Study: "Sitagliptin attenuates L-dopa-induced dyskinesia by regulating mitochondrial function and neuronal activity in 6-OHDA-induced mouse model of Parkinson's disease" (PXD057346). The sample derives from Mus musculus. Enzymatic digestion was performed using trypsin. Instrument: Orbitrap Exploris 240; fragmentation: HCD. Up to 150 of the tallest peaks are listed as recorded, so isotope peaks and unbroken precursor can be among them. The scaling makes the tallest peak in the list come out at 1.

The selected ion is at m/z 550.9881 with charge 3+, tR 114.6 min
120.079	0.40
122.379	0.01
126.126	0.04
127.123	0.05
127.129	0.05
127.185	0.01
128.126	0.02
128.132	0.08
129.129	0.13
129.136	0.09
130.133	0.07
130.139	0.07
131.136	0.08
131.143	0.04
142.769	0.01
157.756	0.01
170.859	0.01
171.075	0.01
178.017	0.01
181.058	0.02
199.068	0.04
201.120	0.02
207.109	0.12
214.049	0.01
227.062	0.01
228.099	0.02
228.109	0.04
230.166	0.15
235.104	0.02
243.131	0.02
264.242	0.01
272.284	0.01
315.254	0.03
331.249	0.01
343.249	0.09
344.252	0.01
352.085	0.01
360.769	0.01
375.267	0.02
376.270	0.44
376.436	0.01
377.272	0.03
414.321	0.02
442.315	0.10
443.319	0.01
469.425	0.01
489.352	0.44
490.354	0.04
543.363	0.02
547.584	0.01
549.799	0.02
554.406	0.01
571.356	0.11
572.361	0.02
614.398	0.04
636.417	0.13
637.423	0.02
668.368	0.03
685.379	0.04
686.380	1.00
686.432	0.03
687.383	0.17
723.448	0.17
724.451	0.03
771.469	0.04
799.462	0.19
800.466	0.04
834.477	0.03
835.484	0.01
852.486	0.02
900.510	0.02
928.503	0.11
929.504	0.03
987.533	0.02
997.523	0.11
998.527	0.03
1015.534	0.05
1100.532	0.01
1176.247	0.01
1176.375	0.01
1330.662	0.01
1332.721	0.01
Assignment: [TMT6plex]-LVEDLESFLK[TMT6plex] (secure, 99%)
PTMs: a TMT 6/10/11-plex tag on the N-terminus and a TMT 6/10/11-plex tag on K10
Molecular formula: C71[13C]8H129N13[15N]2O22
Precursor error: -13.4 ppm
Protein: Sodium/potassium-transporting ATPase subunit beta-3 (Atp1b3, P97370)
Precursor neutral mass: 1649.942 Da
Peak annotations:
120.079 imm(F)
126.126 tag reporter
127.123 tag reporter
127.129 tag reporter
128.126 tag reporter
128.132 tag reporter
129.129 tag reporter
129.136 tag reporter
130.133 tag reporter
130.139 tag reporter
131.136 tag reporter
131.143 tag reporter
207.109 SF-CO internal
230.166 whole tag
235.104 SF internal
243.131 LE internal
315.254 a1
343.249 b1
344.252 b1 iso1
376.270 y1
377.272 y1 iso1
414.321 a2
442.315 b2
443.319 b2 iso1
489.352 y2
490.354 y2 iso1
543.363 a3
571.356 b3
572.361 b3 iso1
636.417 y3
637.423 y3 iso1
668.368 b4-H2O
686.380 b4
687.383 b4 iso1
723.448 y4
724.451 y4 iso1
771.469 a5
799.462 b5
800.466 b5 iso1
834.477 y5-H2O
835.484 y5-H2O iso1
852.486 y5
900.510 a6
928.503 b6
929.504 b6 iso1
987.533 a7
997.523 b7-H2O
998.527 b7-H2O iso1
1015.534 b7